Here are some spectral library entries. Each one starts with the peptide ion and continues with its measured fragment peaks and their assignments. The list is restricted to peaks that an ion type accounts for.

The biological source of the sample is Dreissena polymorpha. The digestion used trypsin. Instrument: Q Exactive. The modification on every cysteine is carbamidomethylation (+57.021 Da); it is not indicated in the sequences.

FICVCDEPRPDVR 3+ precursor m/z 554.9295
[120.081,6353] [immonium F]
[133.043,1197] [immonium C(cam)]
[158.092,449] [y1-NH3]
[175.119,2429] [y1]
[232.111,1799] [CV-CO internal]
[233.165,4185] [a2]
[257.161,510] [y2-NH3]
[260.107,559] [CV internal]
[261.158,540] [b2]
[274.187,10000] [y2]
[370.214,1292] [y6++]
[434.734,554] [y7++]
[466.242,1616] [PRPD internal]
[486.267,350] [y4]
[572.260,576] [y9++]
[621.793,657] [y10++]
[693.299,294] [y11-NH3++]
[701.812,1956] [y11++]
[1126.496,374] [y9-NH3]
Estimated probability: 99%